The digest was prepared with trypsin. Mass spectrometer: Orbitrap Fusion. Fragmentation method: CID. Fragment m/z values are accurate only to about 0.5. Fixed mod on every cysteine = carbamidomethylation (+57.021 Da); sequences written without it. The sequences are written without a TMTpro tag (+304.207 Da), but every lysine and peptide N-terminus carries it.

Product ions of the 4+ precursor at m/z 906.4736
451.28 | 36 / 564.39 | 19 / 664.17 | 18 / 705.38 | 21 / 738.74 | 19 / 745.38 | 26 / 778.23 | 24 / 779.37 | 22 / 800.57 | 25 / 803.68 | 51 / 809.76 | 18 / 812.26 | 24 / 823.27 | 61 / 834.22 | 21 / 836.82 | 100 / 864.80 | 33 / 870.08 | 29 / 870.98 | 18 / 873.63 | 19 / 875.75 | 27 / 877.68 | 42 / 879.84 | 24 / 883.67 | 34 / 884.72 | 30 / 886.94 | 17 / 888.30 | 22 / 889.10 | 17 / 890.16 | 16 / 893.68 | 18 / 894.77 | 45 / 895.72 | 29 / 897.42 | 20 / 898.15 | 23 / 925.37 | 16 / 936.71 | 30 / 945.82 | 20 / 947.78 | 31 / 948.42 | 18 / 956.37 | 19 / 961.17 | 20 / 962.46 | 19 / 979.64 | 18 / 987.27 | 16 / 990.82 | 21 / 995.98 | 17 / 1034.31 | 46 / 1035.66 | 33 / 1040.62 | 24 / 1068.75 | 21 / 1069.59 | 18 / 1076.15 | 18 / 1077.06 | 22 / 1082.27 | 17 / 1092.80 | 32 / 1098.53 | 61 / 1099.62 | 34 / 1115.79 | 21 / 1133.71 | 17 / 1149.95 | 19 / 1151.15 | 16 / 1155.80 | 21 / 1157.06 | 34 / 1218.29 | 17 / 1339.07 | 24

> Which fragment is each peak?
y_1 (451.28), y_4 (800.57), y_15++ (1035.66), y_16++ (1092.80), y_21+++ (936.71), b_4 (745.38), b_9++ (664.17), b_12++ (834.22), b_13++ (883.67), b_14++ (948.42), b_16++ (1034.31), b_17++ (1115.79), b_21++ (1339.07)

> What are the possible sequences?
VLLDAVCNHLNLVEGDYFGLEFPDHK, 0.99